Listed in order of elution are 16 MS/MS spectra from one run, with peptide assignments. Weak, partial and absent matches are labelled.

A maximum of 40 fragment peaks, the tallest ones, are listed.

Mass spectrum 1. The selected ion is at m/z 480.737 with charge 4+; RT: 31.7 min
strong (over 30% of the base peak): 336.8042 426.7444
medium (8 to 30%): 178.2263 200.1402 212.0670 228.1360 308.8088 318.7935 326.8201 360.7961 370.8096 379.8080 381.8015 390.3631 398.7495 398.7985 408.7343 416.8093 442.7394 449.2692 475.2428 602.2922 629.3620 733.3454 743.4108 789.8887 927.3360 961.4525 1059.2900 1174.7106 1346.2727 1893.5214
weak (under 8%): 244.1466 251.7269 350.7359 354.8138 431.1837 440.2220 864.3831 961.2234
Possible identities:
* LNNIFDNKPHHDYHR (0.90)
Molecular formula: C85H122N28O24
Monoisotopic mass: 1918.9187 Da
Bond coverage: 7 of 14
Measured neutral mass: 1918.919 Da
Matched peaks: 200.1402: a2; 228.1360: b2; 475.2428: y3; 602.2922: y9^2+; 733.3454: y11^2+; 789.8887: y12^2+; 864.3831: y6; 961.4525: y7

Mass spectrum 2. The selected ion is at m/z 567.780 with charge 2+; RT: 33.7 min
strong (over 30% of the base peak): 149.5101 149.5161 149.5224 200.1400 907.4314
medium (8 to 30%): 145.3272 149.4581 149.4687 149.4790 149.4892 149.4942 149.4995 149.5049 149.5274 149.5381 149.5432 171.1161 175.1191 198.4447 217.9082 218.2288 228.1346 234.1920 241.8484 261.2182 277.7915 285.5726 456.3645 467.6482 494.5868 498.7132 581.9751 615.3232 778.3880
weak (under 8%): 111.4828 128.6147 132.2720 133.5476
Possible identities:
* NIEYSPGAQR (0.90)
Molecular formula: C48H75N15O17
Monoisotopic mass: 1133.5465 Da
Bond coverage: 4 of 9
Measured neutral mass: 1133.545 Da
Matched peaks: 175.1191: y1; 200.1400: a2; 228.1346: b2; 615.3232: y6; 778.3880: y7; 907.4314: y8

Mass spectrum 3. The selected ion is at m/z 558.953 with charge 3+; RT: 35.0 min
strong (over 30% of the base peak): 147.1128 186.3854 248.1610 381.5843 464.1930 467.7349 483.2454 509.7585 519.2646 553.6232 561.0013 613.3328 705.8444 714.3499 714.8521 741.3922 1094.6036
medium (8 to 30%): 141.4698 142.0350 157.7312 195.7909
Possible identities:
* DREIVQHSAIYDTK (0.90)
Molecular formula: C72H115N21O25
Monoisotopic mass: 1673.8373 Da
Bond coverage: 5 of 13
Measured neutral mass: 1673.837 Da
Matched peaks: 147.1128: y1; 248.1610: y2; 467.7349: y8^2+; 483.2454: b8^2+; 509.7585: b9-H2O^2+; 613.3328: b5; 705.8444: b12-NH3^2+; 714.3499: b12^2+; 714.8521: b12^2+ isotope; 741.3922: b6

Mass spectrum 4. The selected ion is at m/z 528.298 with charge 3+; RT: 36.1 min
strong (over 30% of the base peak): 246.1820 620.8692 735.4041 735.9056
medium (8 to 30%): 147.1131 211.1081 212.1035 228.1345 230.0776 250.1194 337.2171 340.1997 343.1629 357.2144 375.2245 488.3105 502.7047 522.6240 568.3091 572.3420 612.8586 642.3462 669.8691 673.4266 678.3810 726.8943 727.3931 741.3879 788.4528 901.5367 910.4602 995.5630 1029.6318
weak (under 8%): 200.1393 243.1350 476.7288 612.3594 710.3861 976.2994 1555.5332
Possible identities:
* INDPNKIDGKIEVK (0.99)
Molecular formula: C69H119N19O23
Monoisotopic mass: 1581.8726 Da
Bond coverage: 12 of 13
Measured neutral mass: 1581.872 Da
Matched peaks: 147.1131: y1; 200.1393: a2; 211.1081: b2-NH3; 212.1035: int(PN); 228.1345: b2; 230.0776: int(ND); 243.1350: int(IE); 246.1820: y2; 337.2171: y6^2+; 340.1997: int(PNK); 343.1629: b3; 357.2144: y3-H2O; 375.2245: y3; 488.3105: y4; 522.6240: parent-NH3^3+; 568.3091: int(PNKID); 572.3420: y10^2+; 612.3594: y11-NH3^2+; 612.8586: y11-NH3^2+ isotope; 620.8692: y11^2+; 669.8691: y12-NH3^2+; 673.4266: y6; 678.3810: y12^2+; 710.3861: b13-NH3^2+; 726.8943: y13-NH3^2+; 727.3931: y13-NH3^2+ isotope; 735.4041: y13^2+; 735.9056: y13^2+ isotope; 788.4528: y7; 901.5367: y8; 910.4602: b8; 1029.6318: y9

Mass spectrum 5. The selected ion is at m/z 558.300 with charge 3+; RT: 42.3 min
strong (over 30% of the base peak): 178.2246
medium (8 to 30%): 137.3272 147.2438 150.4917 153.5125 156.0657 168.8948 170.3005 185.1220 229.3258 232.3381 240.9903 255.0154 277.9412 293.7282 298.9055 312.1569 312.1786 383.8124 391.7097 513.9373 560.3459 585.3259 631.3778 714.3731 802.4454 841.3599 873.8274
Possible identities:
* KVEDINTAGNALSNVK (0.90)
Molecular formula: C70H121N21O26
Monoisotopic mass: 1671.8792 Da
Bond coverage: 5 of 15
Measured neutral mass: 1671.878 Da
Matched peaks: 391.7097: b7-H2O^2+; 560.3459: y5; 585.3259: b5; 631.3778: y6; 714.3731: b14^2+; 802.4454: y8

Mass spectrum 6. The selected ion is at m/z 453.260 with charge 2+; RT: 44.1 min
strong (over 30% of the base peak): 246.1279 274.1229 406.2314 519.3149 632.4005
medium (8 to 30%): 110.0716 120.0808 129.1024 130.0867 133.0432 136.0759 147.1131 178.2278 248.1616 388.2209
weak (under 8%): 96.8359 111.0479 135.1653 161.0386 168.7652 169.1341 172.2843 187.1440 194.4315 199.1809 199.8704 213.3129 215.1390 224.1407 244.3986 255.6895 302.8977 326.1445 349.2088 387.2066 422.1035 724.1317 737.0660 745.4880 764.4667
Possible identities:
* C[Carbamidomethyl]LIIGTTK (0.99)
Molecular formula: C39H72N10O12S
Monoisotopic mass: 904.5052 Da
Bond coverage: 7 of 7
Measured neutral mass: 904.505 Da
Matched peaks: 129.1024: y1-H2O; 130.0867: y1-NH3; 133.0432: a1; 147.1131: y1; 246.1279: a2; 248.1616: y2; 274.1229: b2; 349.2088: y3; 387.2066: b3; 388.2209: y4-H2O; 406.2314: y4; 519.3149: y5; 632.4005: y6; 745.4880: y7

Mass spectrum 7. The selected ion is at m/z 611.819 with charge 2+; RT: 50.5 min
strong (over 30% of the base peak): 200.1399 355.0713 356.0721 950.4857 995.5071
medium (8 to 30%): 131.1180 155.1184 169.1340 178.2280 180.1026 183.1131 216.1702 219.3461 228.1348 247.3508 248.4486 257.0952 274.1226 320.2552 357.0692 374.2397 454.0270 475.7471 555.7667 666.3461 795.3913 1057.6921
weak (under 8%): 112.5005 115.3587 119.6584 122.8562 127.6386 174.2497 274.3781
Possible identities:
* NISIEYENIK (0.90)
Molecular formula: C54H87N13O19
Monoisotopic mass: 1221.6241 Da
Bond coverage: 4 of 9
Measured neutral mass: 1221.623 Da
Matched peaks: 200.1399: a2; 228.1348: b2; 374.2397: y3; 666.3461: y5; 795.3913: y6; 995.5071: y8

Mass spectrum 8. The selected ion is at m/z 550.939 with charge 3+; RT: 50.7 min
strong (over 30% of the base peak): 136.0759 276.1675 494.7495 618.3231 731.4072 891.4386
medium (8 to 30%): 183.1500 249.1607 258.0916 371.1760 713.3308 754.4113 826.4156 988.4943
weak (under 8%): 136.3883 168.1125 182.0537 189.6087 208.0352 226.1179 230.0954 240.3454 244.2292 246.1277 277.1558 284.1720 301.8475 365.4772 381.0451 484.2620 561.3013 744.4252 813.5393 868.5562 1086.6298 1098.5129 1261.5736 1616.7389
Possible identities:
* YIIYDNDDEIIHK (0.90)
Molecular formula: C75H111N17O25
Monoisotopic mass: 1649.7937 Da
Bond coverage: 5 of 12
Measured neutral mass: 1649.795 Da
Matched peaks: 136.0759: Imm-Y; 249.1607: a2; 277.1558: b2; 284.1720: y2; 754.4113: y6; 1098.5129: y9; 1261.5736: y10
Further peaks fit a co-eluting peptide: IPC[Carbamidomethyl]IGGIDTR, charge 2, m/z 551.29; its peaks: 276.1675: y2; 371.1760: b3; 484.2620: b4; 561.3013: y5; 618.3231: y6; 731.4072: y7; 826.4156: b8; 891.4386: y8; 988.4943: y9

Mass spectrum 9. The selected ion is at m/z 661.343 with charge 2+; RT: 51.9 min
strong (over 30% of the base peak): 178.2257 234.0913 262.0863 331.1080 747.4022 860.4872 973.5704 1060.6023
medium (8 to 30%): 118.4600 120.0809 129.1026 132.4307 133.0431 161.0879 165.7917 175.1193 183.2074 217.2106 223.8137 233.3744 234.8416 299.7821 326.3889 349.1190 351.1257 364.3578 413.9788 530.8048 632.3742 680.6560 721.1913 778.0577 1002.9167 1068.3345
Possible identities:
* C[Carbamidomethyl]TSILDEISKR (0.99)
Molecular formula: C54H96N16O20S
Monoisotopic mass: 1320.6708 Da
Bond coverage: 6 of 10
Measured neutral mass: 1320.671 Da
Matched peaks: 133.0431: a1; 175.1193: y1; 234.0913: a2; 262.0863: b2; 331.1080: b3-H2O; 349.1190: b3; 530.8048: y9^2+; 632.3742: y5; 747.4022: y6; 860.4872: y7; 973.5704: y8; 1060.6023: y9

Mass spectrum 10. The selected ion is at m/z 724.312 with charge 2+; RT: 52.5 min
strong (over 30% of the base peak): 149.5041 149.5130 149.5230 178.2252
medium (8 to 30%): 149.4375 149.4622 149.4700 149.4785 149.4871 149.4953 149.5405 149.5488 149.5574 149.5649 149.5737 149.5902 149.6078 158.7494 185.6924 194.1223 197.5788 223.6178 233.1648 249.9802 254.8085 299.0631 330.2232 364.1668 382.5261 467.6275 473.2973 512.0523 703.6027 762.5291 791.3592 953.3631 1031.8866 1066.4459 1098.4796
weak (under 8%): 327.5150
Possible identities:
* FSFLSNDNNM[Oxidation]DK (0.60)
Measured neutral mass: 1446.609 Da
Matched peaks: 364.1668: b3-H2O; 953.3631: y8; 1066.4459: y9

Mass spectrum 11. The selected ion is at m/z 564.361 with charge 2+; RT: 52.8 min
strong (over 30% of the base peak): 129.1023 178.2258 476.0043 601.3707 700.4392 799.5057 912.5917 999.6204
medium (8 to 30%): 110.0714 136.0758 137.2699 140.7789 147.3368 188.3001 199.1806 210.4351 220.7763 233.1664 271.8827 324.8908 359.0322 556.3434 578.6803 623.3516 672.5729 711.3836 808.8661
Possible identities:
* KSIVVLEALR (0.99)
Molecular formula: C51H94N14O14
Monoisotopic mass: 1126.7074 Da
Bond coverage: 5 of 9
Measured neutral mass: 1126.707 Da
Matched peaks: 601.3707: y5; 700.4392: y6; 799.5057: y7; 912.5917: y8; 999.6204: y9

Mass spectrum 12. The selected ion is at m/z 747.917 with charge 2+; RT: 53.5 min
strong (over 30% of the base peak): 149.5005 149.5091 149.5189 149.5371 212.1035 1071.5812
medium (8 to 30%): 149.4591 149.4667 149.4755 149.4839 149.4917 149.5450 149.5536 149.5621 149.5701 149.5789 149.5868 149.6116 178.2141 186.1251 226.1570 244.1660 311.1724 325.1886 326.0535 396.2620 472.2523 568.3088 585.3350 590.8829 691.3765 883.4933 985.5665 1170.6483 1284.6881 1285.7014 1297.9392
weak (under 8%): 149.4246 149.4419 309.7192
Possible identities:
* IPNVSTNALLNNPK (0.99)
Molecular formula: C65H111N19O21
Monoisotopic mass: 1493.8202 Da
Bond coverage: 8 of 13
Measured neutral mass: 1493.819 Da
Matched peaks: 226.1570: y2-H2O; 244.1660: y2; 311.1724: int(PNV); 325.1886: b3; 472.2523: y4; 568.3088: y5-NH3; 585.3350: y5; 691.3765: y13^2+; 883.4933: y8; 1071.5812: y10; 1170.6483: y11; 1284.6881: y12; 1285.7014: y12 isotope

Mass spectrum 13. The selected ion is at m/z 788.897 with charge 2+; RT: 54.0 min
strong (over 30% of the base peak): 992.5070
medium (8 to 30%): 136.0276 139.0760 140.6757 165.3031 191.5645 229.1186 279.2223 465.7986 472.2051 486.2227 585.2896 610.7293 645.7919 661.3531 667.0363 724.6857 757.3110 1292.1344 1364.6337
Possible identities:
* VEENIPSFGESIQK (0.90)
Molecular formula: C69H109N17O25
Monoisotopic mass: 1575.7781 Da
Bond coverage: 4 of 13
Measured neutral mass: 1575.779 Da
Matched peaks: 229.1186: b2; 472.2051: b4; 486.2227: int(EENI); 585.2896: b5; 661.3531: y6; 992.5070: y9

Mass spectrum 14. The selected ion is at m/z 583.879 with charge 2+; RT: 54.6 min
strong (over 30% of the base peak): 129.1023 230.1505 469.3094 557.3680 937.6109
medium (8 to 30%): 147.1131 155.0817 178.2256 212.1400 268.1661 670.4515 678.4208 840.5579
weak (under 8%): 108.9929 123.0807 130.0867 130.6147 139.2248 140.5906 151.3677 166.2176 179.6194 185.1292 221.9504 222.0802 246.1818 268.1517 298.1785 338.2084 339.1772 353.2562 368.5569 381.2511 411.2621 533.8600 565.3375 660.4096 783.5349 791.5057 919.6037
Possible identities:
* TKPGILPSILK (0.99)
Molecular formula: C55H99N13O14
Monoisotopic mass: 1165.7434 Da
Bond coverage: 6 of 10
Measured neutral mass: 1165.743 Da
Matched peaks: 129.1023: y1-H2O; 130.0867: y1-NH3; 147.1131: y1; 155.0817: int(PG); 212.1400: b2-H2O; 230.1505: b2; 268.1661: int(PGI); 298.1785: int(LPS); 381.2511: int(PGIL); 411.2621: int(ILPS); 469.3094: y9^2+; 557.3680: y5; 565.3375: int(PGILPS); 670.4515: y6; 783.5349: y7; 840.5579: y8; 919.6037: y9-H2O; 937.6109: y9

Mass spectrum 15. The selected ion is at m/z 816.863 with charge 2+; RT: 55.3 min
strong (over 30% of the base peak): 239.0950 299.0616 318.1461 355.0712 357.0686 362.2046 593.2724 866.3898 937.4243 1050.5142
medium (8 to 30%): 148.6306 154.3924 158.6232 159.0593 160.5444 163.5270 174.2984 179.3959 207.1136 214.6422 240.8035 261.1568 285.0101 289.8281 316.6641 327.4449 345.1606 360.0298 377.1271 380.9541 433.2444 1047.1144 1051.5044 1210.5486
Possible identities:
* STFSC[Carbamidomethyl]LAC[Carbamidomethyl]IC[Carbamidomethyl]ATNK (0.99)
Molecular formula: C66H109N19O23S3
Monoisotopic mass: 1631.7106 Da
Bond coverage: 8 of 13
Measured neutral mass: 1631.711 Da
Matched peaks: 261.1568: y2; 318.1461: b3-H2O; 345.1606: int(C[Carbamidomethyl]LA); 362.2046: y3; 433.2444: y4; 593.2724: y5; 866.3898: y7; 937.4243: y8; 1050.5142: y9; 1210.5486: y10

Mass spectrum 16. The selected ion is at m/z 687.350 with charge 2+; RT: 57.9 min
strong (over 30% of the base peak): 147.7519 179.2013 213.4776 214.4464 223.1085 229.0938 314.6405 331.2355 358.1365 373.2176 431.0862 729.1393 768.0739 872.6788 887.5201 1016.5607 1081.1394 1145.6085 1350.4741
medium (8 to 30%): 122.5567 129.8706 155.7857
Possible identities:
* NNEESIENLLAK (0.90)
Molecular formula: C57H96N16O23
Monoisotopic mass: 1372.6834 Da
Bond coverage: 4 of 11
Measured neutral mass: 1372.685 Da
Matched peaks: 229.0938: b2; 331.2355: y3; 358.1365: b3; 887.5201: y8; 1016.5607: y9; 1145.6085: y10

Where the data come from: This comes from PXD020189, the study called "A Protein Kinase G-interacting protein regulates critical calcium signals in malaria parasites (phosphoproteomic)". Taxonomy: Plasmodium berghei ANKA. The study examines how the cGMP-dependent protein kinase PKG controls calcium signals in malaria parasites through its partner protein ICM1. Phosphoproteomic analysis in Plasmodium berghei gametocytes maps a densely phosphorylated ICM1 region whose phosphorylation depends on PKG activity. Proteins separated by SDS-PAGE, 180-220 kDa band excised, in-gel trypsin digestion, TiO2 then Fe-NTA phosphopeptide enrichment; nanoLC C18 90 min gradient, Orbitrap Fusion Lumos DDA with HCD. Sample details: strain: ANKA. Peptides were generated by digestion with trypsin. Data acquired on Orbitrap Fusion Lumos.